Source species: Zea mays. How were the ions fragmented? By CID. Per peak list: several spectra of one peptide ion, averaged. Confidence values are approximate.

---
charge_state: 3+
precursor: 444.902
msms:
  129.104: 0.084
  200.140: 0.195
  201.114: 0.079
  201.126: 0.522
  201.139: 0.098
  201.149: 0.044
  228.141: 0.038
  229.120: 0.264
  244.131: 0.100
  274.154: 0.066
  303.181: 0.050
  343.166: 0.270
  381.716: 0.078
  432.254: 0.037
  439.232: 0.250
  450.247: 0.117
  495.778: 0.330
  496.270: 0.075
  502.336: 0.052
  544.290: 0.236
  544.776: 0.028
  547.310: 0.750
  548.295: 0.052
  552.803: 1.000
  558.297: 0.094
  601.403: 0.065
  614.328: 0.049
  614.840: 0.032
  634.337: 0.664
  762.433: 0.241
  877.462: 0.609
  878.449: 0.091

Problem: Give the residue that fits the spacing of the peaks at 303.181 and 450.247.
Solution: Observed difference: 147.066. Matching residue: phenylalanine (F). Residue mass: 147.068.

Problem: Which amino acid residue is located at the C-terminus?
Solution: R (arginine).

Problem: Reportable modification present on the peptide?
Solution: None to report.

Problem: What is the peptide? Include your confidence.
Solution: {"DLNIDKSPFQR": 0.99}

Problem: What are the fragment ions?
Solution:
303.181 y2
450.247 y3
547.310 y4
274.154 y4++
634.337 y5
762.433 y6
381.716 y6++
877.462 y7
439.232 y7++
495.778 y8++
552.803 y9++
229.120 b2
343.166 b3
544.290 y9-NH3++
201.126 a2
200.140 LN-CO internal
228.141 LN internal
244.131 DK internal

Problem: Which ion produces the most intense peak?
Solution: m/z 552.803: y9++, the last 9 residues (NIDKSPFQR), charge 2+.